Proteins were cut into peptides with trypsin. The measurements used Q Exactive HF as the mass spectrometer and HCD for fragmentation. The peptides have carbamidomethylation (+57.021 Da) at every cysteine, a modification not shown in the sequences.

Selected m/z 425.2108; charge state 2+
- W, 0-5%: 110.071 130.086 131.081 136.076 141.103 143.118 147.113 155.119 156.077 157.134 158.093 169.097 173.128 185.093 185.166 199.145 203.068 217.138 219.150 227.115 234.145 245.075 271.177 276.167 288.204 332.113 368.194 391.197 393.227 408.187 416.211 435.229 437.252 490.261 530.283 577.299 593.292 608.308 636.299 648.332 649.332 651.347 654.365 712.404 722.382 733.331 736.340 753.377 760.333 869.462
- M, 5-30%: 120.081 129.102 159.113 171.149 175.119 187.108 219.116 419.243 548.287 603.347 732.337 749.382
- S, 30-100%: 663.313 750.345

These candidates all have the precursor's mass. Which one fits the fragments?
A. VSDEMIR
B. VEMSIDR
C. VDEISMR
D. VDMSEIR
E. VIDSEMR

VSDEMIR, candidate A. Compare the matched b and y ions: 7 for A, 3 for B, 2 for C, 3 for D and 2 for E.

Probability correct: 0.99
Peak identities: 158.093 = y1-NH3; 159.113 = a2; 169.097 = b2-H2O; 175.119 = y1; 187.108 = b2; 203.068 = int SD; 245.075 = int DE; 271.177 = y2-NH3; 288.204 = y2; 419.243 = y3; 548.287 = y4; 663.313 = y5; 732.337 = y6-H2O; 750.345 = y6